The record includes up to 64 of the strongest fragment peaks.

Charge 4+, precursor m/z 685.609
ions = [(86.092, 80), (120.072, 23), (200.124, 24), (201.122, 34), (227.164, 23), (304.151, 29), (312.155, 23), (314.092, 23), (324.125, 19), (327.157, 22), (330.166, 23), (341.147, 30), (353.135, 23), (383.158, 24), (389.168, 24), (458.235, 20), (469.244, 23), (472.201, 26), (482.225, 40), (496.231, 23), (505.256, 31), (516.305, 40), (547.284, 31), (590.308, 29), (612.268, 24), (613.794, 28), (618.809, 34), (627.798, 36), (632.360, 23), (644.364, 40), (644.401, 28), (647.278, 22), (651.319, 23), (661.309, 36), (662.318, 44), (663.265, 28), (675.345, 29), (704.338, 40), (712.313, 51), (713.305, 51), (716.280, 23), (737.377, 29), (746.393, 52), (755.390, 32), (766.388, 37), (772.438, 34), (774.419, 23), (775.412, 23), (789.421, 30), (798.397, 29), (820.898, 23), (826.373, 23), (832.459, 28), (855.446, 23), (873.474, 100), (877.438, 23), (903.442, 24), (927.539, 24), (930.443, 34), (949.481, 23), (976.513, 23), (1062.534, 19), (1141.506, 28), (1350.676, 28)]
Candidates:
- QC[+57.0215]NNFLLHNLILDTGITQQLVER (90%)
Calculated monoisotopic mass: 2738.4174 Da
Share of listed intensity explained: 28%
Backbone bonds with an ion: 8 of 22
Source protein: Voltage-dependent calcium channel subunit alpha-2/delta-2 (CACNA2D2, Q9NY47)
Measured neutral mass: 2738.407 Da
Fragment matches:
873.474: y7
86.092: immonium L/I
516.305: y4
644.364: y5
627.798: b10++
618.809: b10-H2O++
772.438: y6
755.390: y6-NH3
675.345: b11-H2O++
798.397: b13++
1141.506: b9
1350.676: b11-NH3
855.446: y7-H2O
877.438: b15++

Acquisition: The material is from Homo sapiens. Deep one-shot shotgun proteome profiling of a human induced pluripotent stem cell line using a two-meter monolithic silica C18 capillary column without prefractionation. Measurements were done in triplicate to build a customized protein database; there are no experimental groups. Proteolysis was carried out with trypsin. Instrument used: TripleTOF 5600.